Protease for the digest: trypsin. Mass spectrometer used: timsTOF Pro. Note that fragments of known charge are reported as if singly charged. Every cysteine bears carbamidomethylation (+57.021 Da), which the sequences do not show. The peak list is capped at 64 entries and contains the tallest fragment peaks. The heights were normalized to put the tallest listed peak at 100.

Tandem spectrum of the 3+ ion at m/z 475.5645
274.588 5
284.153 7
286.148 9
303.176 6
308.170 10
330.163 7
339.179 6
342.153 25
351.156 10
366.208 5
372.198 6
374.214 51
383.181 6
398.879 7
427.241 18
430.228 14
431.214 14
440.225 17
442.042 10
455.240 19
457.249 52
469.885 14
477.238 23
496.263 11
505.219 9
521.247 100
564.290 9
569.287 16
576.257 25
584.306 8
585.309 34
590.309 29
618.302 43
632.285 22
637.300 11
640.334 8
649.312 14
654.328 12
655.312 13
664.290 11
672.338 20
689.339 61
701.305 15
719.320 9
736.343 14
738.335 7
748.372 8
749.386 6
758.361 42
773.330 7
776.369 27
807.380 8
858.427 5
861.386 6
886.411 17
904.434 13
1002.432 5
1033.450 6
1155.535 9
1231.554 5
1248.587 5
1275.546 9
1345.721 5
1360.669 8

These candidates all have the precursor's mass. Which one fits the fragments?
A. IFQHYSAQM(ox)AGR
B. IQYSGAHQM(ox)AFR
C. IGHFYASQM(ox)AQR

The answer is IGHFYASQM(ox)AQR, option C.

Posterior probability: 0.99
Ion assignments: y2-NH3 = 286.148 | y2 = 303.176 | b3 = 308.170 | internal-GHF = 342.153 | y3 = 374.214 | a4 = 427.241 | b4 = 455.240 | y4-CH4SO = 457.249 | parent-NH3^3 = 469.885 | internal-GHFY = 505.219 | y4 = 521.247 | y5-CH4SO = 585.309 | a5 = 590.309 | b5 = 618.302 | y5-NH3 = 632.285 | y5 = 649.312 | y6-CH4SO = 672.338 | b6 = 689.339 | y6-NH3 = 719.320 | y6 = 736.343 | a7 = 748.372 | b7-H2O = 758.361 | b7 = 776.369 | y7 = 807.380 | b8-H2O = 886.411 | b8 = 904.434 | b9-H2O = 1033.450